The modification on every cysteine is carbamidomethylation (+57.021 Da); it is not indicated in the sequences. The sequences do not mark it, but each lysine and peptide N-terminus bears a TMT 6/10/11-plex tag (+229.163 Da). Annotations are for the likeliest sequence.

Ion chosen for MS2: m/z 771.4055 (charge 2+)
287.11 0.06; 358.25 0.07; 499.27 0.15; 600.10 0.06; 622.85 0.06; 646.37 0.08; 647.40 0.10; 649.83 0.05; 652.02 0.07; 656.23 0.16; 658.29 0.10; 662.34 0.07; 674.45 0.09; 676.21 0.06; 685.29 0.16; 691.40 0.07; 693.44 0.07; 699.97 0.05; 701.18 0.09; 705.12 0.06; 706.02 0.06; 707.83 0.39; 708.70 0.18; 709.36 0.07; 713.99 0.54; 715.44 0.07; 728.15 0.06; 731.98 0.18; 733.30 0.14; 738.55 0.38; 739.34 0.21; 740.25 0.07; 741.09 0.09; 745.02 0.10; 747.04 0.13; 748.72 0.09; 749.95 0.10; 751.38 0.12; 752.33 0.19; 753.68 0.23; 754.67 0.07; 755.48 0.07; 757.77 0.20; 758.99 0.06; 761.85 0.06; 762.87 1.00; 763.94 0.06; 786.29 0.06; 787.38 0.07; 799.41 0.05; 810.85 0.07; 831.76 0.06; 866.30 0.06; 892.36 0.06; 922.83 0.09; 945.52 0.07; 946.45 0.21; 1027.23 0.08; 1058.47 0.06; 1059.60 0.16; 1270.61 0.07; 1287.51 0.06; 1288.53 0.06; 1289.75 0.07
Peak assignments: -
Proposed sequence: no reliable match

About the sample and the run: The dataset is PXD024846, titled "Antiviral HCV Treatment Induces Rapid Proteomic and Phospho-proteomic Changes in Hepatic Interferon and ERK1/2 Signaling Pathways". The sample was taken from Homo sapiens. Source instrument: Orbitrap Fusion. Expect fragment mass errors of up to 0.5 m/z.